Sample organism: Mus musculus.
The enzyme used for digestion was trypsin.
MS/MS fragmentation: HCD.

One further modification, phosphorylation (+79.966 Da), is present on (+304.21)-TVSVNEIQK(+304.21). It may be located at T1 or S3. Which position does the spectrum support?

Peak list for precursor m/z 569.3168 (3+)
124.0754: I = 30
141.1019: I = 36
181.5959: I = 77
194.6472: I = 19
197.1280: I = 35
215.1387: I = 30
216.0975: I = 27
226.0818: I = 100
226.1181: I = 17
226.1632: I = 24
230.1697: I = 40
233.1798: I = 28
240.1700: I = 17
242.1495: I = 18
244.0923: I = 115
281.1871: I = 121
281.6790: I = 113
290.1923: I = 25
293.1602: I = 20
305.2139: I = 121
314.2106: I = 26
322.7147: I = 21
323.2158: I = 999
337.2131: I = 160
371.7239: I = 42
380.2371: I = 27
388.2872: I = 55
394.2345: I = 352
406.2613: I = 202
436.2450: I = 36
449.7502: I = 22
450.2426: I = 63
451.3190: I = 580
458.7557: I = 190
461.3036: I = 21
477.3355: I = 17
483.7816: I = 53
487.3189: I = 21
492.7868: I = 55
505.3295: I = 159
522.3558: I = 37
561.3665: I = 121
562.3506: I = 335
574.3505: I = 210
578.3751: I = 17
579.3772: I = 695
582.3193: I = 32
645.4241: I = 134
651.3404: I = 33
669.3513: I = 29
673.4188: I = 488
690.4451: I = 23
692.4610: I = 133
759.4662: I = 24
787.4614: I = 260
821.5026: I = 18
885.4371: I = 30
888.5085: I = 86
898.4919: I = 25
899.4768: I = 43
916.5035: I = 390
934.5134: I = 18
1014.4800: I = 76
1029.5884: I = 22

The site that agrees with b1 at 406.2613 and b2 at 505.3295 is S3 and not T1. The modification resides on S3; written in full, (+304.21)-TVS(+79.97)VNEIQK(+304.21).

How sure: 99%
Identified fragments: 579.38 -> y2, 451.32 -> y1, 673.42 -> b4-H3PO4, 916.50 -> b6-H3PO4, 562.35 -> y2-NH3, 787.46 -> b5-H3PO4, 574.35 -> b3-H3PO4, 406.26 -> b1, 505.33 -> b2, 692.46 -> y3, 561.37 -> y2-H2O, 305.21 -> whole tag, 244.09 -> NE internal, 281.68 -> y2-NH3++, 226.08 -> NE-H2O internal, 1014.48 -> b6, 885.44 -> b5, 216.10 -> NE-CO internal, 290.19 -> y2++, 226.16 -> y1++, 1029.59 -> b7-H3PO4, 487.32 -> b2-H2O, 242.15 -> IQ internal, 821.50 -> y4, 477.34 -> a2